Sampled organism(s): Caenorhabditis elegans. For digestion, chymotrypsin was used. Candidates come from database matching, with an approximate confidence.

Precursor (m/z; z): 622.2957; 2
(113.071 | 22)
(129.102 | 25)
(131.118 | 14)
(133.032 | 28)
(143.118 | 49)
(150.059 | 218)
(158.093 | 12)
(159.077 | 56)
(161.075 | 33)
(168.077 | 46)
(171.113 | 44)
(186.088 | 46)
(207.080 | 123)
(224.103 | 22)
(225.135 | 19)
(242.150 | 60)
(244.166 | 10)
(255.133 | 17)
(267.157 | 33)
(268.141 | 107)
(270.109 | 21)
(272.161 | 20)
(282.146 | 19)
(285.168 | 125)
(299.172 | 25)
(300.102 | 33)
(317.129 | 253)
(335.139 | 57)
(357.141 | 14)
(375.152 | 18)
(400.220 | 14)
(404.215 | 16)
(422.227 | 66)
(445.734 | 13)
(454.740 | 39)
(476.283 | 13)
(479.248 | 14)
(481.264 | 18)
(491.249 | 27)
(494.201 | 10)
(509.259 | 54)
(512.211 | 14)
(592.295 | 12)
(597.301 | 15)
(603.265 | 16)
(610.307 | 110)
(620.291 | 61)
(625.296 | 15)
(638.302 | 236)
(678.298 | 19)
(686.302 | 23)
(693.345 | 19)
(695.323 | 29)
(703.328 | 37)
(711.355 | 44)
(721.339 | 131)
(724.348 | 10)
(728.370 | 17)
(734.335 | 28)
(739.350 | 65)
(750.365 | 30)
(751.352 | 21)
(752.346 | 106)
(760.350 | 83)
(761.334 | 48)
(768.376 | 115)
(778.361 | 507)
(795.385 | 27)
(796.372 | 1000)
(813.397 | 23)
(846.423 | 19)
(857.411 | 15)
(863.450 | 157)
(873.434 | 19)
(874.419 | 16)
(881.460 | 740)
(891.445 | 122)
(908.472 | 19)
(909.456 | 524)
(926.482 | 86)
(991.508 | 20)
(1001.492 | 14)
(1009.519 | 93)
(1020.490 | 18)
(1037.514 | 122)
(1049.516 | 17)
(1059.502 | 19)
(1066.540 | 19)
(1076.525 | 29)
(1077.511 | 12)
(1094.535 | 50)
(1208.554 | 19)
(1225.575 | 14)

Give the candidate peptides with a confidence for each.
QRHSETGLQGM
Assignment confidence: secure

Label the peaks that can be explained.
796.372 b(7), 881.460 a(8), 909.456 b(8), 778.361 b(7)-H2O, 317.129 y(3)-H2O, 638.302 b(5), 150.059 y(1), 721.339 b(6)-H2O, 285.168 b(2), 207.080 y(2), 891.445 b(8)-H2O, 1037.514 b(9), 768.376 a(7), 610.307 a(5), 268.141 b(2)-NH3, 1009.519 a(9), 422.227 b(3), 739.350 b(6), 620.291 b(5)-H2O, 242.150 LQ internal, 335.139 y(3), 159.077 TG internal, 509.259 b(4), 1094.535 b(10), 143.118 GL-CO internal, 186.088 QG internal, 711.355 a(6), 171.113 GL internal, 267.157 b(2)-H2O, 1076.525 b(10)-H2O, 491.249 b(4)-H2O, 299.172 GLQ internal, 272.161 TGL internal, 1066.540 a(10), 1020.490 b(9)-NH3, 375.152 SETG internal, 481.264 a(4), 404.215 b(3)-H2O, 400.220 TGLQ internal, 1077.511 b(10)-NH3, 158.093 QG-CO internal

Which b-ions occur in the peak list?
b2, b3, b4, b5, b6, b7, b8, b9 and b10.

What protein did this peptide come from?
Complex I-B14.7 (nduf-11, Q17512), residues 286 to 296.